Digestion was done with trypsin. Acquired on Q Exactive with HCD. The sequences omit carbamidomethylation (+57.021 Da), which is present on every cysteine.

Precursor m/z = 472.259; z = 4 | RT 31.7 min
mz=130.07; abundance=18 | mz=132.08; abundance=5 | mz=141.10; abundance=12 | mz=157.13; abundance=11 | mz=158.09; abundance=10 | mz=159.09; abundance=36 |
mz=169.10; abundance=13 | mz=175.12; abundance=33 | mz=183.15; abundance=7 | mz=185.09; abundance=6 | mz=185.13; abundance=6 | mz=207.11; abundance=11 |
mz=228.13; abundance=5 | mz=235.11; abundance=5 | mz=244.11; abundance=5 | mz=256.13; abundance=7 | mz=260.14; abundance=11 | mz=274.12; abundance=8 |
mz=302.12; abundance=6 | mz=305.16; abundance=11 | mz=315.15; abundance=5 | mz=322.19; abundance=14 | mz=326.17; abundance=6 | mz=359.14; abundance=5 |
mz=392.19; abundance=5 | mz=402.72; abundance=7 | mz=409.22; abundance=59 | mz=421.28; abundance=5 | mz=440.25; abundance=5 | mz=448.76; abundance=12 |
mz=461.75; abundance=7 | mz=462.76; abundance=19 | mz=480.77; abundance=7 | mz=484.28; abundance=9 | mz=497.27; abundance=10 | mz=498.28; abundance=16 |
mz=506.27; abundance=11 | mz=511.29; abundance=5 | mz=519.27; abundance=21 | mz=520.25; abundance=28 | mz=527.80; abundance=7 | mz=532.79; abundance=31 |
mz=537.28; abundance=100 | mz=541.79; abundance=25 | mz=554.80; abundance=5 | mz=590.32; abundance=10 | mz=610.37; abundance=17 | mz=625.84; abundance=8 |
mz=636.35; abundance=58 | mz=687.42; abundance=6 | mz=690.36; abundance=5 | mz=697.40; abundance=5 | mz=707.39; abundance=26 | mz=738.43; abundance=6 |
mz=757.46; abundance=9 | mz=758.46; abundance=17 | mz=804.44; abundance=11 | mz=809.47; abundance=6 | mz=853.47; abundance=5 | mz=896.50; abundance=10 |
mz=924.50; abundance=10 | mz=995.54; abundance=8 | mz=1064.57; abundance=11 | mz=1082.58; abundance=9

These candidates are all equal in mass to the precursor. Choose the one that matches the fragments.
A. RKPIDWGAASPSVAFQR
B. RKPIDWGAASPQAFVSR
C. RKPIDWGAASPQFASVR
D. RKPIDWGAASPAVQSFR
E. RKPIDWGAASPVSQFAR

Option D. For the b and y ions, the match counts are 13 for A, 13 for B, 13 for C, 18 for D and 13 for E.

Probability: 99%
Assignments: y4 at 537.28, y3 at 409.22, y5 at 636.35, immonium W at 159.09, y1 at 175.12, b10-H2O++ at 532.79, y4-NH3 at 520.25, y6 at 707.39, b10++ at 541.79, y4-H2O at 519.27, b8++ at 462.76, b5 at 610.37, b9++ at 498.28, y2 at 322.19, int(PA) at 169.10, int(PA-CO) at 141.10, int(SF-CO) at 207.11, y4-H2O++ at 260.14, y7 at 804.44, y2-NH3 at 305.16, b10-H2O at 1064.57, y1-NH3 at 158.09, b11++ at 590.32, b8 at 924.50, b10 at 1082.58, b12++ at 625.84, b9 at 995.54, int(DW-CO) at 274.12, y7++ at 402.72, int(ASP) at 256.13, int(DW) at 302.12, int(SP) at 185.09, int(PID) at 326.17, int(SF) at 235.11, int(WG) at 244.11, y3-NH3 at 392.19, int(DWG) at 359.14, int(VQ) at 228.13, y6-NH3 at 690.36, int(WGA) at 315.15, b7 at 853.47